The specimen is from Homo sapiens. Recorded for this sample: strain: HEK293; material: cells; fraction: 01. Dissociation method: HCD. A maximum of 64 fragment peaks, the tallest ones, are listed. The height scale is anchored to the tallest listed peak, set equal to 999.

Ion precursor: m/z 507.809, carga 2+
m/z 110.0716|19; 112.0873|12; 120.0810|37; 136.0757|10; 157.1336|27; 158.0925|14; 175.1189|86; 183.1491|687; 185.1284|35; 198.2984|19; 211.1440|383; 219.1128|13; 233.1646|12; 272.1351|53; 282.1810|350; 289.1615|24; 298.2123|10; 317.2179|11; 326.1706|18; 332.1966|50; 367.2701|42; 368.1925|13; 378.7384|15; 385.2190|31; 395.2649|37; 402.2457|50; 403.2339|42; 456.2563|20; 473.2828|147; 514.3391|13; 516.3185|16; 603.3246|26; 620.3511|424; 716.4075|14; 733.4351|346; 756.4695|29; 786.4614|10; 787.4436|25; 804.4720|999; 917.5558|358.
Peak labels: 112.09 R-NH3 immonium, 120.08 F immonium, 157.13 LA-CO internal, 158.09 y1-NH3, 175.12 y1, 183.15 a2, 185.13 LA internal, 211.14 b2, 219.11 FA internal, 272.14 y2-NH3, 282.18 b3, 289.16 y2, 298.21 LAL internal, 332.20 ALF internal, 367.27 a4, 385.22 y3-NH3, 395.26 b4, 402.25 y3, 403.23 ALFA internal, 456.26 y4-NH3, 473.28 y4, 603.32 y5-NH3, 620.35 y5, 716.41 y6-NH3, 733.44 y6, 787.44 y7-NH3, 804.47 y7, 917.56 y8
What it could be: {"PLALFALNR": "99%"}
PTMs: none; Chemical formula: C48H79N13O11; Cleavages seen: 8 of 8; From protein: Xaa-Pro dipeptidase (PEPD, P12955); Observed mass: 1013.603 Da